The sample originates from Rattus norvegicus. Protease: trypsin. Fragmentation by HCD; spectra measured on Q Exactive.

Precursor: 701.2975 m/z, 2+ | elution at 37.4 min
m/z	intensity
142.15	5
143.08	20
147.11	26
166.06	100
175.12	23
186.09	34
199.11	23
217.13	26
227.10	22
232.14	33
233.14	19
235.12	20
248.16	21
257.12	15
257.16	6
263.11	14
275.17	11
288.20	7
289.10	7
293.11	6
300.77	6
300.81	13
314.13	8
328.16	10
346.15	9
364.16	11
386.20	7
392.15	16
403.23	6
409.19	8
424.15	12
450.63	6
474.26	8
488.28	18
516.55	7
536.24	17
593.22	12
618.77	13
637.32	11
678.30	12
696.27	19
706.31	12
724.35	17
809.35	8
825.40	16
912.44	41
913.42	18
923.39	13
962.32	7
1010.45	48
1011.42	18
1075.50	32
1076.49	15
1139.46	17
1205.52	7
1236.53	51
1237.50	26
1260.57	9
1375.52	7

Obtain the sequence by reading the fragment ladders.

At charge 2+, a precursor m/z of 701.2975 gives a neutral mass of 1400.580 Da.

y ladder, read from the C-terminal end, beginning with water plus a proton (19.018):
y1 147.11: +128.09 = K
y2 248.16: +101.05 = T
y4 536.24: +288.08 = possibly C(+57.02) + Q (order not shown)
y5 696.27: +160.03 = C(+57.02)
y6 809.35: +113.08 = L/I
y7 923.39: +114.04 = N
y9 1139.46: +216.07 = possibly D + T, or E + S (order not shown)
y10 1236.53: +97.07 = P
From the final y ion to the whole peptide (MH+): 165.06 = H with the terminal +27.99

We read the b series from the N-terminus, starting from a proton (1.007):
b1 166.06: +165.05 = H with the terminal +27.99
b2 263.11: +97.05 = P
b3 392.15: +129.04 = E
b5 593.22: +201.07 = possibly N + S (order not shown)
b6 706.31: +113.09 = L/I

Joining the ladders at b 392.15 and y 923.39: 87.06 = S

Together the steps give (fo)-HPESNLC(cam)(288.08 Da)TK, with each open stretch written as its mass. Each L may be isoleucine.

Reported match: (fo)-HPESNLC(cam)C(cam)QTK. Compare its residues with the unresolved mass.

C(cam)Q weighs 288.089, for the gap of 288.08.
The peptide's calculated mass is 1400.581 Da.

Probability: 0.90
Interpreted peaks: 147.11 -> y1; 166.06 -> b1; 199.11 -> int(PE-CO); 227.10 -> int(PE); 235.12 -> a2; 248.16 -> y2; 263.11 -> b2; 289.10 -> int(C(cam)Q); 314.13 -> int(PES); 364.16 -> a3; 392.15 -> b3; 536.24 -> y4; 593.22 -> b5; 618.77 -> y10^2+; 696.27 -> y5; 706.31 -> b6; 809.35 -> y6; 923.39 -> y7; 1010.45 -> y8; 1139.46 -> y9; 1236.53 -> y10